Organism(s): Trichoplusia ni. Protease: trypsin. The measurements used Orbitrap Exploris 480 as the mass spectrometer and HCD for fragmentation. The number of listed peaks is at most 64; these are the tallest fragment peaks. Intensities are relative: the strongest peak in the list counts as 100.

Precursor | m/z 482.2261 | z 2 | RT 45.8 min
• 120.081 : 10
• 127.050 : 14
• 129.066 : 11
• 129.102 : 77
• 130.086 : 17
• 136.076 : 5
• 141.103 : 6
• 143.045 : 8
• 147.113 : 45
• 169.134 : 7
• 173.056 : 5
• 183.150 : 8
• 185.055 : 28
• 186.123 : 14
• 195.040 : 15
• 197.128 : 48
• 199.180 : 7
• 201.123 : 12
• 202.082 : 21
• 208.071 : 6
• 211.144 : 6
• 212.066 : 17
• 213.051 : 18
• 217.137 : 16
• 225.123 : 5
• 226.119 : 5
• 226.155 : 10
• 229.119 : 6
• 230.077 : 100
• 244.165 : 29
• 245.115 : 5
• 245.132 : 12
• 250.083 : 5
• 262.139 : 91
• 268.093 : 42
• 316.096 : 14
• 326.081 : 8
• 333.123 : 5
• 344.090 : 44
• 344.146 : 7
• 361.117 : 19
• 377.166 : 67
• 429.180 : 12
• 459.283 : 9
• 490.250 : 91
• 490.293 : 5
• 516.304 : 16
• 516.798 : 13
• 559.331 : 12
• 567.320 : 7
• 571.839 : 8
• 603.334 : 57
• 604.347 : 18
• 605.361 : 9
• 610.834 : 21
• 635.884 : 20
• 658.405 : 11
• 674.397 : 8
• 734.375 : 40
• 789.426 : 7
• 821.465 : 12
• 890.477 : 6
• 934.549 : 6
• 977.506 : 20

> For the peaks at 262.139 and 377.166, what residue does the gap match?
The step is 115.027; aspartate (D) has residue mass 115.027 and matches it.

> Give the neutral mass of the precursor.
Taking the proton mass 1.00728 off the m/z and then multiplying by 2 gives 962.438 Da.

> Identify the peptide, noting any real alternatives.
DNMLIDDK
Confidence: 99%
Alternatives: none close

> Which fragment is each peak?
y1 at 147.113, y2 at 262.139, y3 at 377.166, y4 at 490.250, y5 at 603.334, y6 at 734.375, b2 at 230.077, b3 at 361.117, y1-H2O at 129.102, y1-NH3 at 130.086, y2-NH3 at 245.115, b2-H2O at 212.066, b2-NH3 at 213.051, b3-NH3 at 344.090, a2 at 202.082, a3 at 333.123, ID-CO internal at 201.123, ML-CO internal at 217.137, ID internal at 229.119, ML internal at 245.132, IDD internal at 344.146

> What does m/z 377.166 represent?
The ion at m/z 377.166 is y3, corresponding to the last 3 residues (DDK), charge 1+.

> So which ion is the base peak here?
That's b2 at m/z 230.077, in other words the first 2 residues (DN), charge 1+.

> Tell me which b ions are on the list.
b2 and b3.